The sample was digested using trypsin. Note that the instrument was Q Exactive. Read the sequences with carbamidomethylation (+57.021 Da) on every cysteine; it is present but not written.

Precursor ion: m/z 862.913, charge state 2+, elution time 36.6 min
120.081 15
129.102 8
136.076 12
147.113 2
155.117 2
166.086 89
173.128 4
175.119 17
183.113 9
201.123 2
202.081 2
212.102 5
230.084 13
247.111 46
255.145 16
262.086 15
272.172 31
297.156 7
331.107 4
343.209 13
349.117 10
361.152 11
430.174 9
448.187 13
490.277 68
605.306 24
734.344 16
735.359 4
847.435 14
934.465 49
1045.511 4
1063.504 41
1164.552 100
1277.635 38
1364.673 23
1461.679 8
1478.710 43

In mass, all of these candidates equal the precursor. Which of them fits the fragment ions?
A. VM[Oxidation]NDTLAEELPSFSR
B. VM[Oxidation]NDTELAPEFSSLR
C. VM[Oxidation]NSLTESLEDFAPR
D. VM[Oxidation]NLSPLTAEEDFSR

(C)

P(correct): 99%
What each peak is: [(120.081, "imm F"), (173.128, "SL-CO internal"), (175.119, "y1"), (183.113, "b2-CH4SO"), (201.123, "SL internal"), (202.081, "NS internal"), (247.111, "b2"), (255.145, "y2-NH3"), (262.086, "M[Oxidation]N internal"), (272.172, "y2"), (297.156, "b3-CH4SO"), (331.107, "M[Oxidation]NS-H2O internal"), (343.209, "y3"), (349.117, "M[Oxidation]NS internal"), (361.152, "b3"), (430.174, "b4-H2O"), (448.187, "b4"), (490.277, "y4"), (605.306, "y5"), (734.344, "y6"), (847.435, "y7"), (934.465, "y8"), (1063.504, "y9"), (1164.552, "y10"), (1277.635, "y11"), (1364.673, "y12"), (1461.679, "y13-NH3"), (1478.710, "y13")]